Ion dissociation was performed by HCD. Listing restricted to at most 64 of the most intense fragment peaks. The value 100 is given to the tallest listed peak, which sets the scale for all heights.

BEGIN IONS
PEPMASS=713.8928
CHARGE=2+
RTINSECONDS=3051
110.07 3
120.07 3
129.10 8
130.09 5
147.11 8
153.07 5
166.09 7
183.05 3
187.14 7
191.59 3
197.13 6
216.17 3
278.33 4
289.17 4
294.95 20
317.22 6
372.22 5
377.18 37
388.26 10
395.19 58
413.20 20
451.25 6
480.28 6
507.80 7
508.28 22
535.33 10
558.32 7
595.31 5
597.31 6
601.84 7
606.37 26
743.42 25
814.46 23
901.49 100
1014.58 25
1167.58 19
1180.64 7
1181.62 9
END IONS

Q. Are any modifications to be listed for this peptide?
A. Yes, the peptide is modified: cyclisation to pyroglutamate on the N-terminus.

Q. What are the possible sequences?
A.
1) [-17.0265]-QISTISAHAFAGLK (confidence 99%)

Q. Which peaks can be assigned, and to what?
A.
147.11,y1
317.22,y3
388.26,y4
535.33,y5
606.37,y6
743.42,y7
372.22,y7 2+
814.46,y8
901.49,y9
451.25,y9 2+
1014.58,y10
507.80,y10 2+
558.32,y11 2+
601.84,y12 2+
413.20,b4
1167.58,b12
129.10,y1-H2O
130.09,y1-NH3
395.19,b4-H2O
508.28,b5-H2O
595.31,b6-H2O
197.13,a2
110.07,H immonium